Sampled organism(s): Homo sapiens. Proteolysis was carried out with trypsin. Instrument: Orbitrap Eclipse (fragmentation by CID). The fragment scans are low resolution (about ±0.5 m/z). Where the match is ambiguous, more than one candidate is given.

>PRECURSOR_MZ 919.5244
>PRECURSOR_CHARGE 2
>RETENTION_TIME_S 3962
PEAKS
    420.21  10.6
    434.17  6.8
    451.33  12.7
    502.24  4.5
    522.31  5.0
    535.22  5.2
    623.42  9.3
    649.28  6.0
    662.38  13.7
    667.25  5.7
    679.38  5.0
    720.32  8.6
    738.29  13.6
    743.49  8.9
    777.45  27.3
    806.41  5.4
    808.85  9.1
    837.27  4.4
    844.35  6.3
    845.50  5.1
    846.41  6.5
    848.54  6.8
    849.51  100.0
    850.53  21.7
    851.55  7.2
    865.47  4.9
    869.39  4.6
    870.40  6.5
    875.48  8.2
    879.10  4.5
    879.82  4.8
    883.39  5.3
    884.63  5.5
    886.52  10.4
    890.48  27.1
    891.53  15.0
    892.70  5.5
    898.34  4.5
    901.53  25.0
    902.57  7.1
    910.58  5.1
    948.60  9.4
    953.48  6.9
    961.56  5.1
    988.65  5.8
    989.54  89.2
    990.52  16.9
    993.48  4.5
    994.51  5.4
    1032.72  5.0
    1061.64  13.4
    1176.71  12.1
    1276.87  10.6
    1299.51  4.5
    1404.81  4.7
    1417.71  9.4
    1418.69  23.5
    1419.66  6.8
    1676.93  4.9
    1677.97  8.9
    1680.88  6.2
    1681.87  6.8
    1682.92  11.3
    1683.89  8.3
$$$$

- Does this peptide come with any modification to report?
  Yes. The peptide carries the following: a TMTpro tag on the N-terminus and a TMTpro tag on K11.

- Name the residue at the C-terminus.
  Lysine, i.e. K.

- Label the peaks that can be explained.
  451.33	y1 +K[+304.2071]
522.31	y2 +A
623.42	y3 +T
849.51	y5 +PE
948.60	y6 +V
1061.64	y7 +L
1176.71	y8 +D
1404.81	y10 +LD
434.17	b1 +[+304.2071]-E
662.38	b3 +LD
777.45	b4 +D
890.48	b5 +L
989.54	b6 +V
961.56	a6
910.58	precursor-H2O++
850.53	y5 isotope
891.53	b5 isotope
990.52	b6 isotope

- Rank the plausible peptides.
  [+304.2071]-ELDDLVPETAK[+304.2071] (almost certain)